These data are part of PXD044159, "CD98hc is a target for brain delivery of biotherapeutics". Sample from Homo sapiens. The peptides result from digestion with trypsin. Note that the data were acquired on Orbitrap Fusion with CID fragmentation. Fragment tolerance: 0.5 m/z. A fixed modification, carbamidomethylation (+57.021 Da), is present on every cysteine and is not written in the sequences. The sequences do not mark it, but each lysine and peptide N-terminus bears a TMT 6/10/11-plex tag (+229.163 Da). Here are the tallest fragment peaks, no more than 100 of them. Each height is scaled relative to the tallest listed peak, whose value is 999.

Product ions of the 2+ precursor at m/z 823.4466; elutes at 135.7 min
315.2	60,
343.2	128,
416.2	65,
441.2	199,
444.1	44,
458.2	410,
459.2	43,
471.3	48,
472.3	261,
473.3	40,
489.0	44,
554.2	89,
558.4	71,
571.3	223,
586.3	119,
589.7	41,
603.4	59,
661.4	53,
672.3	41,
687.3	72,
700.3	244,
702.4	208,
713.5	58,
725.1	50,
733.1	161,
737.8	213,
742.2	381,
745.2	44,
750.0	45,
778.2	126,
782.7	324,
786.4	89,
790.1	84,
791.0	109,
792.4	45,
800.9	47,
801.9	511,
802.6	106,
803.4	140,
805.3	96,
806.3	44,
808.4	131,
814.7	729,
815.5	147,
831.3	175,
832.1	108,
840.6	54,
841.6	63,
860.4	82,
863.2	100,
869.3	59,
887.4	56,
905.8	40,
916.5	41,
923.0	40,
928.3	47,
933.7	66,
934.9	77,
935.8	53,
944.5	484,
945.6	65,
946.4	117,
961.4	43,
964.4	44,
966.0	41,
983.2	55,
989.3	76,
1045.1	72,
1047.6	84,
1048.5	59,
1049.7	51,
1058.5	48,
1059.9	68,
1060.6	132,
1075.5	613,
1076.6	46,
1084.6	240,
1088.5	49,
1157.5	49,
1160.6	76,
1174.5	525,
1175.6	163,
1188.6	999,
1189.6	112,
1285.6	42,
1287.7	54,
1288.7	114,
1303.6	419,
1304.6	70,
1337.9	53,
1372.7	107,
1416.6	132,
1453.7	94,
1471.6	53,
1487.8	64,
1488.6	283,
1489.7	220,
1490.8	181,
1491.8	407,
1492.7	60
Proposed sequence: LENNMLMLPSVR 0.90
Theoretical neutral mass: 1644.8894 Da | Error: -6.5 ppm | Matched intensity: 54% | Bond coverage: 10 of 11 | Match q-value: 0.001 | Neutral mass: 1644.879 Da | Order not shown by the fragments: P9-S10
Fragment annotation:
315.2  a1
343.2  b1
441.2  y4-NH3
458.2  y4
459.2  y4 13C
472.3  b2
473.3  b2 13C
554.2  y5-NH3
558.4  a3
571.3  y5
586.3  b3
672.3  a4
700.3  b4
702.4  y6
803.4  a5
814.7  precursor-H2O²⁺
831.3  b5
832.1  b5 13C
916.5  a6
944.5  b6
945.6  b6 13C
946.4  y8
1047.6  a7
1058.5  b7-NH3
1060.6  y9
1075.5  b7
1076.6  b7 13C
1157.5  y10-NH3
1160.6  a8
1174.5  y10
1175.6  y10 13C
1188.6  b8
1189.6  b8 13C
1303.6  y11
1304.6  y11 13C
1372.7  b10
1453.7  b11-H2O
1471.6  b11